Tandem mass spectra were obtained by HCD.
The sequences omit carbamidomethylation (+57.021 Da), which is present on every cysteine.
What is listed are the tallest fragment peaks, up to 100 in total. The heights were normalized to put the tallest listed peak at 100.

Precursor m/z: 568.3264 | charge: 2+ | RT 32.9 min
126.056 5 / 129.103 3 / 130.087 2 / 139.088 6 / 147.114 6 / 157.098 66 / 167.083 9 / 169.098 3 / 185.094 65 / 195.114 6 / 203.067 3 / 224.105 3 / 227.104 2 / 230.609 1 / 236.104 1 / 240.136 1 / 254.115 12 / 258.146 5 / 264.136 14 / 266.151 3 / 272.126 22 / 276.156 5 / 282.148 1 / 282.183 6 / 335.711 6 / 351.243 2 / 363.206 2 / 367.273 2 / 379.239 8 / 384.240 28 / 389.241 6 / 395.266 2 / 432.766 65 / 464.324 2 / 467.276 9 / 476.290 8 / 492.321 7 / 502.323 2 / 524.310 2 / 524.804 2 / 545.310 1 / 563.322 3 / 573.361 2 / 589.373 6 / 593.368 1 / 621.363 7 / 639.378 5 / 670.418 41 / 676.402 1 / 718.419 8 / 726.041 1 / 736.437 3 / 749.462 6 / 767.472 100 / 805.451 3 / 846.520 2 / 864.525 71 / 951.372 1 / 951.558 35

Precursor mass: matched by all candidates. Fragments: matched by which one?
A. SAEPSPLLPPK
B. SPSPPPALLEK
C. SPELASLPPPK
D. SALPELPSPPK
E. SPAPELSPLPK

The answer is B. Match counts for b and y ions: 2 for A, 15 for B, 4 for C, 2 for D and 4 for E.

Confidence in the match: 0.99
Assignments: 129.103 y1-H2O; 130.087 y1-NH3; 147.114 y1; 157.098 a2; 167.083 b2-H2O; 169.098 PA internal; 185.094 b2; 195.114 PP internal; 254.115 b3-H2O; 258.146 y2-H2O; 264.136 PSP-H2O internal; 266.151 PPA internal; 272.126 b3; 276.156 y2; 282.148 PSP internal; 282.183 PAL internal; 335.711 y6++; 363.206 PPPA internal; 379.239 PPAL internal; 384.240 y7++; 389.241 y3; 395.266 PALL internal; 432.766 y8++; 467.276 y9-H2O++; 476.290 PPPAL internal; 492.321 PPALL internal; 502.323 y4; 524.310 PALLE internal; 524.804 y10++; 573.361 y5; 589.373 PPPALL internal; 621.363 PPALLE internal; 670.418 y6; 749.462 y7-H2O; 767.472 y7; 846.520 y8-H2O; 864.525 y8; 951.558 y9